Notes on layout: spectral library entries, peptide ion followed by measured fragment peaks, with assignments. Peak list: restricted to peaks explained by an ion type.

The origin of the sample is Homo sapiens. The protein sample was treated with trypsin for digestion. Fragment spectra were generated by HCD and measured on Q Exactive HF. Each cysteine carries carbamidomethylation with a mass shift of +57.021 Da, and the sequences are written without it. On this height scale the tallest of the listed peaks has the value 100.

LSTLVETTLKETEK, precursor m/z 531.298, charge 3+
Mz 129.102 Int 100 = y1-H2O
Mz 130.086 Int 34 = y1-NH3
Mz 147.112 Int 61 = y1
Mz 173.128 Int 36 = a2
Mz 201.123 Int 41 = b2
Mz 284.160 Int 31 = b3-H2O
Mz 539.785 Int 18 = y9^2
Mz 589.313 Int 35 = y10^2
Mz 645.862 Int 17 = y11^2
Mz 696.390 Int 19 = y12^2
Mz 739.901 Int 20 = y13^2
Mz 848.467 Int 16 = y7
Mz 949.509 Int 38 = y8
Mz 1078.558 Int 32 = y9
Mz 1177.633 Int 25 = y10
Probability: 99%